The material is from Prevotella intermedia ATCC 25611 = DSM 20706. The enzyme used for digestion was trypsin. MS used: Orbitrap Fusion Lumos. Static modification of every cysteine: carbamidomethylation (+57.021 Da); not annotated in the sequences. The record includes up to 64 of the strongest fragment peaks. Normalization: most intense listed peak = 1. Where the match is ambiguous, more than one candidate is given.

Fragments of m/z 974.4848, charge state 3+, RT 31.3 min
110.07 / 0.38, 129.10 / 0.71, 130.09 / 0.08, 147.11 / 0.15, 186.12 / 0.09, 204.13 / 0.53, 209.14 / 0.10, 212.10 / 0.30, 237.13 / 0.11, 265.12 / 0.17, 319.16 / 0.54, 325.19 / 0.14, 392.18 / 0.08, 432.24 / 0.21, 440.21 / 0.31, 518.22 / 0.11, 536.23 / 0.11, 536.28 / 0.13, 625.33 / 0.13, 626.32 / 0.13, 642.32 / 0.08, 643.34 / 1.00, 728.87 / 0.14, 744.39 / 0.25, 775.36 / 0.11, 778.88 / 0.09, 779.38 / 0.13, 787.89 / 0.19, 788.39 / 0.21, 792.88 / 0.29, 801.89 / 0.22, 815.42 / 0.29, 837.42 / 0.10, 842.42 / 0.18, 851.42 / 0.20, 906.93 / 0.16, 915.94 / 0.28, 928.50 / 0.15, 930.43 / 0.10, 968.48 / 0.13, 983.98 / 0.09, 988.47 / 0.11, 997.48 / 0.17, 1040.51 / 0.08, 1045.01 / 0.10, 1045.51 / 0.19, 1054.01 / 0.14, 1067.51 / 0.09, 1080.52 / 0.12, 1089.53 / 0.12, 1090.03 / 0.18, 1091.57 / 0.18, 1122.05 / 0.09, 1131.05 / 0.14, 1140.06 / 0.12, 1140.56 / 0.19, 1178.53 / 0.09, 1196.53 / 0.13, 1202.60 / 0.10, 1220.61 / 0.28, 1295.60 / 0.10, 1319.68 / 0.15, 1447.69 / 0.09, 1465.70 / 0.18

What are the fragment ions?
y1 at 147.11; y2 at 204.13; y3 at 319.16; y4 at 432.24; y6 at 643.34; y7 at 744.39; y8 at 815.42; y9 at 928.50; y10 at 1091.57; y11 at 1220.61; y12 at 1319.68; y13^2+ at 728.87; b4 at 536.23; b7 at 930.43; b9 at 1196.53; b10 at 1295.60; b12 at 1465.70; b13^2+ at 801.89; b14^2+ at 851.42; b15^2+ at 915.94; b16^2+ at 997.48; b17^2+ at 1054.01; b18^2+ at 1089.53; b19^2+ at 1140.06; y1-H2O at 129.10; y1-NH3 at 130.09; y2-H2O at 186.12; y6-H2O at 625.33; y6-NH3 at 626.32; y11-H2O at 1202.60; b4-H2O at 518.22; b6-H2O at 775.36; b9-H2O at 1178.53; b12-H2O at 1447.69; b13-H2O^2+ at 792.88; b14-H2O^2+ at 842.42; b15-H2O^2+ at 906.93; b16-H2O^2+ at 988.47; b17-H2O^2+ at 1045.01; b17-NH3^2+ at 1045.51; b18-H2O^2+ at 1080.52; b19-H2O^2+ at 1131.05; a2 at 265.12; precursor-H2O^3+ at 968.48; HV-CO internal at 209.14; PN internal at 212.10; HV internal at 237.13; PNI internal at 325.19; VEY internal at 392.18; PNID internal at 440.21; imm. H at 110.07; b18^2+ M+1 at 1090.03; b19^2+ M+1 at 1140.56

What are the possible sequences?
EYKDKEHHEVGIHVEYLATPNIDGK (near certain, 99%)